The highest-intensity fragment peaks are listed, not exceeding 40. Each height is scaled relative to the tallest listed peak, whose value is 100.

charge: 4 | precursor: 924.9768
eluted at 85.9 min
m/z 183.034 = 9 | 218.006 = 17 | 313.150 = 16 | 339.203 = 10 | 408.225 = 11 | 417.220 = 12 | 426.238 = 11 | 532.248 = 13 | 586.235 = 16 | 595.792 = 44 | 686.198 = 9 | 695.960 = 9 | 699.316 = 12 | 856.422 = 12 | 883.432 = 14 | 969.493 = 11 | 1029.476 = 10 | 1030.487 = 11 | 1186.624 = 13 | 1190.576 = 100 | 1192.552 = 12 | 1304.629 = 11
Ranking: {"ATASIPETEELIAPGTPIQFDIVLPATEFLDQNR": "60%"}
Neutral mass: 3695.878 Da
Assignments: 417.220 -> y3, 532.248 -> y4, 1190.576 -> y10, 595.792 -> y10^2+, 1029.476 -> b10, 313.150 -> b4-18, 426.238 -> b5-18, 339.203 -> internal-PIQ, 586.235 -> internal-PETEE, 699.316 -> internal-PETEEL, 1030.487 -> b10 isotope

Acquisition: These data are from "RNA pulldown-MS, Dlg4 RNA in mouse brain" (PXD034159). This sample is of Mus musculus origin. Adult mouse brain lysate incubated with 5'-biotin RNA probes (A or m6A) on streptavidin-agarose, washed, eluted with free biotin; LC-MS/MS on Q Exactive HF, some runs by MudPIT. Sample conditions: material: brain lysate; extract: RNA pulldown eluate (biotin elution). Peptides were generated by digestion with trypsin. The mass spectrometer was Q Exactive HF.